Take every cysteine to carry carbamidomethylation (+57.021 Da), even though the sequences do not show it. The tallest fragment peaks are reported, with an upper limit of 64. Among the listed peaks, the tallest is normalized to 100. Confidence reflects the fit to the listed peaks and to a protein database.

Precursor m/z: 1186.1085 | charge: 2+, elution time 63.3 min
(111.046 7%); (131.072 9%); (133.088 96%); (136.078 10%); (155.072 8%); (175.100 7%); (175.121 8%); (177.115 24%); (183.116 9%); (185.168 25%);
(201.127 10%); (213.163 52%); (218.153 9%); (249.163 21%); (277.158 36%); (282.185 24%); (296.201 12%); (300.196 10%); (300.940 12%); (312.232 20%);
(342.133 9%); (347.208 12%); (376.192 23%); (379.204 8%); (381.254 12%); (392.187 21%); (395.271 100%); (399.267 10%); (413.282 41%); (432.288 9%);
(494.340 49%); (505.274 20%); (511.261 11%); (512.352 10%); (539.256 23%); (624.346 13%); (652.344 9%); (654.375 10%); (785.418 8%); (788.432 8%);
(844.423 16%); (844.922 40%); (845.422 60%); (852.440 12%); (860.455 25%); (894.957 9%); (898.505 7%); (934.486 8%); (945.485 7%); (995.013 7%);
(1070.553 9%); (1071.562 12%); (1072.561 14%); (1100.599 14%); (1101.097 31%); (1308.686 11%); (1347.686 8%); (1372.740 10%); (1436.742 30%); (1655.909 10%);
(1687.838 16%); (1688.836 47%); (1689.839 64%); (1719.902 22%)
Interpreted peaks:
b2+: 277.16
y14+: 1436.74
y17++: 860.46
y17+: 1719.90
a2+: 249.16
b4+: 505.27
a5+: 624.35
y8+: 852.44
y12+: 1308.69
y14-CH4SO+: 1372.74
y2-NH3+: 201.13
immonium Y: 136.08
y17-CH4SO+: 1655.91
b5+: 652.34
y2+: 218.15
y4+: 432.29
Putative IDs:
#1 IYLDFPSVGATQNIMM[Oxidation]AATLAK (low, 45%)
#2 IYLDFPSVGATQNIM[Oxidation]MAATLAK (very low, 30%)
Same sequence; the site is what is uncertain.

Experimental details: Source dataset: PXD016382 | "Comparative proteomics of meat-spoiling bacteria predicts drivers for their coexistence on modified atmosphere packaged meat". Proteins were cut into peptides with trypsin. The measurements used Q Exactive HF-X as the mass spectrometer and HCD for fragmentation.